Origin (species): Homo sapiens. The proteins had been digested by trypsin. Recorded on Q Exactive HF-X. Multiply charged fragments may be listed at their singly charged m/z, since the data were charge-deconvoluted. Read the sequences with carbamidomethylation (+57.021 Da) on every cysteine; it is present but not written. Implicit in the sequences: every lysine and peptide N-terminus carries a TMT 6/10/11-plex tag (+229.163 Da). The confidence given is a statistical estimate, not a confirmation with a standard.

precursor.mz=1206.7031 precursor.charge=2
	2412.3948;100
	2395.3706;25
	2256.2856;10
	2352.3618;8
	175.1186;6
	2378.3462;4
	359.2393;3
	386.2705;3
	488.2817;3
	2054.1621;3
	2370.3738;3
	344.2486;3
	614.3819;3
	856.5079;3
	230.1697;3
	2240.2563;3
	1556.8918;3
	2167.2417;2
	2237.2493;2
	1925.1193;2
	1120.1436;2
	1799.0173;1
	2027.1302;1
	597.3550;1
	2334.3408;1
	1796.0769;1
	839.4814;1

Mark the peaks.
{"precursor": 2412.3948, "y1": 175.1186, "y3": 359.2393, "b1": 386.2705, "y4": 488.2817, "b14": 2054.1621, "b3": 614.3819, "b5": 856.5079, "intact tag": 230.1697, "y12": 1556.8918, "b15": 2167.2417, "b13": 1925.1193, "y14": 1799.0173, "y16": 2027.1302, "b3-17": 597.3550, "b12": 1796.0769, "b5-17": 839.4814}

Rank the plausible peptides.
RVELEAALQQAKEELAR, 99%